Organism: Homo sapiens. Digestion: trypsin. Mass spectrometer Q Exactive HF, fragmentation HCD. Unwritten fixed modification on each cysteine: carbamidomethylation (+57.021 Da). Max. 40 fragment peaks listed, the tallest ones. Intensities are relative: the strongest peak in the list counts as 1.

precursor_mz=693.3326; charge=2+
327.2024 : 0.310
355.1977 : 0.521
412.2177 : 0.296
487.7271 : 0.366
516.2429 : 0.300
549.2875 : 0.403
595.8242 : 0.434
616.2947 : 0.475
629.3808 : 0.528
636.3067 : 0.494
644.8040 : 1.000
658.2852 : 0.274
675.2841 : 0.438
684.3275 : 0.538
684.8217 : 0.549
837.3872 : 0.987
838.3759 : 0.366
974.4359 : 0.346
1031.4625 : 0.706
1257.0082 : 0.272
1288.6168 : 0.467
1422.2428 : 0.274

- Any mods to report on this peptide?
  Yes, record lactylation on K3.

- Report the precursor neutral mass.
  1384.651 Da, found by subtracting 1.00728 from the m/z and multiplying the difference by 2.

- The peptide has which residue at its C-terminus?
  Residue: arginine (R).

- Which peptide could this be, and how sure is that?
  PGK[Lactyl]GHSNAFQDR, probability 90%

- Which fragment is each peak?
  837.3872 y7; 974.4359 y8; 487.7271 y8++; 1031.4625 y9; 516.2429 y9++; 616.2947 y10++; 1288.6168 y11; 644.8040 y11++; 355.1977 b3; 412.2177 b4; 549.2875 b5; 636.3067 b6; 327.2024 a3; 684.3275 parent-H2O++; 684.8217 parent-NH3++

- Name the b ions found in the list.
  b3, b4, b5 and b6.

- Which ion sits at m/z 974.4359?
  At m/z 974.4359 the ion is y8, which denotes the last 8 residues (HSNAFQDR), charge 1+.

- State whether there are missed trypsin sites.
  No site was missed.